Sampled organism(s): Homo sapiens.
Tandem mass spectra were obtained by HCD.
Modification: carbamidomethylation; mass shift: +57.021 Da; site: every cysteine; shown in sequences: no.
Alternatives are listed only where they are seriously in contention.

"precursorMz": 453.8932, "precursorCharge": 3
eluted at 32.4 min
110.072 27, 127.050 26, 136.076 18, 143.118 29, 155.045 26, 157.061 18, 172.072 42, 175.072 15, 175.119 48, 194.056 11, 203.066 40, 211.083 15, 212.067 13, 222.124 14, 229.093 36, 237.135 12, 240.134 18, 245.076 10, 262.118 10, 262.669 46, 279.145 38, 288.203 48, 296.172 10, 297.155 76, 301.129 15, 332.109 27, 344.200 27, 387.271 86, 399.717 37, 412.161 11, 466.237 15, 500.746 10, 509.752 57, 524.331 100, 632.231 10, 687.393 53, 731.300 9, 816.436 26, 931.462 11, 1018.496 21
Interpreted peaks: 175.119: y1+, 288.203: y2+, 387.271: y3+, 524.331: y4+, 262.669: y4++, 687.393: y5+, 344.200: y5++, 816.436: y6+, 931.462: y7+, 466.237: y7++, 1018.496: y8+, 509.752: y8++, 172.072: b2+, 229.093: b3+, 399.717: y6-H2O++, 500.746: y8-H2O++, 155.045: b2-NH3+, 211.083: b3-H2O+, 212.067: b3-NH3+, 175.072: SD-CO internal, 203.066: SD internal, 237.135: HV internal, 245.076: DE internal, 301.129: YH internal, 332.109: SDE internal, 110.072: H immonium, 136.076: Y immonium
Putative peptide: GNGISDEYHVIR
Estimated probability: 0.99
Calculated mass: 1358.6579 Da; Precursor error: -0.1 ppm; Intensity explained: 76%; Source protein: Glutaryl-CoA dehydrogenase, mitochondrial (GCDH, Q92947); Organism: Homo sapiens; Observed mass: 1358.658 Da; Order taken from the database: G1-N2